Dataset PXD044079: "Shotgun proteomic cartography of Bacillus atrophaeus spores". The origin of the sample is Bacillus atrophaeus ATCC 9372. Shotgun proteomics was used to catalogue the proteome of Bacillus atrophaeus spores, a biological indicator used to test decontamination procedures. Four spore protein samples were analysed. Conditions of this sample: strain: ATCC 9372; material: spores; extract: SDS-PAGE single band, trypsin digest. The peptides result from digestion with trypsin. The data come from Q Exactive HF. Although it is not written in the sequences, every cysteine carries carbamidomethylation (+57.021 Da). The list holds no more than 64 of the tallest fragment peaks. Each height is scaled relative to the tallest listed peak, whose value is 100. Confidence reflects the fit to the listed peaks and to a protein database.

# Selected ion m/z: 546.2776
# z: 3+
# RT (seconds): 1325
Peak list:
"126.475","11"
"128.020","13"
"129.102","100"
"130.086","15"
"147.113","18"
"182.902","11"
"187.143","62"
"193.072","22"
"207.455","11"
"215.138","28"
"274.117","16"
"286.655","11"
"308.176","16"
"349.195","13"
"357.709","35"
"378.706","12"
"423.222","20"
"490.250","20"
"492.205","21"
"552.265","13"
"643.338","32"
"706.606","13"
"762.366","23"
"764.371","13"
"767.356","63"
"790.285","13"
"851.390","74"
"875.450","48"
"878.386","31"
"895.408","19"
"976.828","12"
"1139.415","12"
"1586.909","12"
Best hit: KEKDAAVQSQEFEK 99%
Modifications: none | Elemental formula: C70H113N19O26 | Error: +0.3 ppm | Explained intensity: 41% | Backbone bonds with an ion: 7 of 13 | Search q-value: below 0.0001 | From protein: ClpC (BATR1942_19040, A0ABN3ZFB9) | Residues: 425-438 | Observed mass: 1635.811 Da | Residues the ladder does not order: K1-A5, S9-Q10, F12-E13
Fragment assignments:
ion	m/z
y1-H2O	129.102
y1-NH3	130.086
y1	147.113
b5 2+	286.655
y3	423.222
internal-SQEF	492.205
y4	552.265
b6	643.338
y6	767.356
y7-NH3	878.386
y7	895.408